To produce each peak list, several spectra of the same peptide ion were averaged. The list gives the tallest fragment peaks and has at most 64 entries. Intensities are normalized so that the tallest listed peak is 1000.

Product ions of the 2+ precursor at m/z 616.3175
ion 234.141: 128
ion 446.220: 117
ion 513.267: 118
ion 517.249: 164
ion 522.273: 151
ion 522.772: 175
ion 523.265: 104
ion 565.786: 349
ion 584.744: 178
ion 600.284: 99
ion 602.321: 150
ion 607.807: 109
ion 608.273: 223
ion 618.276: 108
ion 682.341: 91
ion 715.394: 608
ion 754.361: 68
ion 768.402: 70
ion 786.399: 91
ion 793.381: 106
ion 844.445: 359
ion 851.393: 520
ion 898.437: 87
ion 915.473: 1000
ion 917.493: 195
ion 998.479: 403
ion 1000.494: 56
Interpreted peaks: y_2 (234.141) | y_4 (446.220) | y_5 (602.321) | y_6 (715.394) | y_7 (844.445) | y_8 (915.473) | y_9²⁺ (522.273) | y_10²⁺ (565.786) | b_7 (786.399) | b_9 (998.479) | y_8-NH3 (898.437) | y_9-H2O²⁺ (513.267) | b_7-H2O (768.402) | parent-NH3²⁺ (607.807) | y_9²⁺ isotope (522.772) | y_9²⁺ 2nd isotope (523.265)
Peptide matches: {"TSQAELRPDSK": "secure"}
Modifications: none; Formula: C50H86N16O20; Calculated mass: 1230.6204 Da; Cleavages seen: 8 of 10; Order taken from the database: P8-D9, S10-K11

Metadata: The sample was prepared from Zea mays. The spectra were recorded with CID fragmentation.